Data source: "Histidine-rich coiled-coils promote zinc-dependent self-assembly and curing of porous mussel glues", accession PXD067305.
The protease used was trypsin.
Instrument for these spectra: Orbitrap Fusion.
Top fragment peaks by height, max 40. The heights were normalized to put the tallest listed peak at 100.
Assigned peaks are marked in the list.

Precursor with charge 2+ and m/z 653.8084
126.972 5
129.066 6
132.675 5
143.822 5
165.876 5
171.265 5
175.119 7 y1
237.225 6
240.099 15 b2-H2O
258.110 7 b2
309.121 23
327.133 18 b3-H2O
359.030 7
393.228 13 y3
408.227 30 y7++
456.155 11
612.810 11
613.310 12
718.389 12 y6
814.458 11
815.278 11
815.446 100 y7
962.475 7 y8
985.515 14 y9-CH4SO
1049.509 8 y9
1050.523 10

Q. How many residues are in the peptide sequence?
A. 11 residues in total.

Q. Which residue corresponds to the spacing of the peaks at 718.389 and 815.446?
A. That is a gap of 97.057, so it matches proline (P) (residue mass 97.053).

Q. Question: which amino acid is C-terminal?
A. Arginine, symbol R.

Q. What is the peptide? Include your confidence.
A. EQSM(ox)PPIN(deam)FAR, 95%

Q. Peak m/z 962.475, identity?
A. The peak at m/z 962.475 belongs to y8, i.e. the last 8 residues (MPPINFAR), charge 1+.

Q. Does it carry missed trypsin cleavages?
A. No missed cleavages.

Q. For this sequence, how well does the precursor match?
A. Calculation gives m/z 653.8084, hence an error of -0.1 ppm.

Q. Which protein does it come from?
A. Uncharacterized protein (MEDL_7520, A0A8S3QCA1), residues 715 to 725.